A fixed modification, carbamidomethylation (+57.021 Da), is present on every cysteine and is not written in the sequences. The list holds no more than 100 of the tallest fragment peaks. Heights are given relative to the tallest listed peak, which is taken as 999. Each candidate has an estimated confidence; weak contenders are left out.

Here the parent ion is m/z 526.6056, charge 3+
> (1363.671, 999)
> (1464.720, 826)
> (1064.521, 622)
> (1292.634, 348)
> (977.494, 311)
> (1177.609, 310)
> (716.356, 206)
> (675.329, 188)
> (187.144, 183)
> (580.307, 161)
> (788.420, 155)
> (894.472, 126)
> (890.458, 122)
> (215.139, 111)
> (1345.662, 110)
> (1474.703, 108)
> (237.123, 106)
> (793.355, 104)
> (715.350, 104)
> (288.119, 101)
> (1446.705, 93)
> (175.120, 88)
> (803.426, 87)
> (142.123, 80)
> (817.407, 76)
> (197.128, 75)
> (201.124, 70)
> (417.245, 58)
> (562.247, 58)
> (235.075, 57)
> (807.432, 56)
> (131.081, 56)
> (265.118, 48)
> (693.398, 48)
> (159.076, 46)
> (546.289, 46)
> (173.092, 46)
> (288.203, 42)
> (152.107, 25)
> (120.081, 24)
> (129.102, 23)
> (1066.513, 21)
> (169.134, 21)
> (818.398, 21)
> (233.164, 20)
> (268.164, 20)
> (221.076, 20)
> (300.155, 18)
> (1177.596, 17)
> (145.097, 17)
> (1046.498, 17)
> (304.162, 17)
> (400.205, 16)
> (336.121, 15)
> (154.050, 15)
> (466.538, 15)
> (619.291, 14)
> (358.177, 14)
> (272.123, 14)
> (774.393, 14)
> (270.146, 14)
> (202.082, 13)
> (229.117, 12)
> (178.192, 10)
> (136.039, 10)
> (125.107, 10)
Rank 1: LTADLSSSKEELER (confident, 99%)
PTMs: none | Monoisotopic mass: 1576.7944 Da | Precursor error: +0.3 ppm | Protein match: Myosin-11-like isoform X1 (LOC113499514, A0A7E5W5B3) | Residues: 647-660 | Species: Trichoplusia ni | Precursor neutral mass: 1576.795 Da | Order not fixed by the main ion series: none
Fragment ions:
* 1363.671 = y12
* 1464.720 = y13
* 1064.521 = y9
* 1292.634 = y11
* 977.494 = y8
* 1177.609 = y10
* 675.329 = y5
* 187.144 = a2
* 580.307 = y10-H2O^2
* 890.458 = y7
* 215.139 = b2
* 1345.662 = y12-H2O
* 288.119 = internal TAD
* 1446.705 = y13-H2O
* 175.120 = y1
* 803.426 = y6
* 197.128 = b2-H2O
* 201.124 = internal LS
* 417.245 = y3
* 546.289 = y4
* 173.092 = internal TA
* 268.164 = b3-H2O
* 300.155 = internal ADL
* 145.097 = internal TA-CO
* 304.162 = y2
* 229.117 = internal DL

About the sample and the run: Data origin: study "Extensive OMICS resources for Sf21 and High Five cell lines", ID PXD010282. Organisms in this study: Spodoptera frugiperda and Trichoplusia ni. Sample details: strain: High Five; material: cells; extract: tryptic peptides, high pH reversed-phase prefractionated; method: MaxQuant Andromeda peak list, HCD FTMS. The peptides come from proteins digested with trypsin. Fragment peaks have been charge-reduced to 1+ wherever their charge could be determined.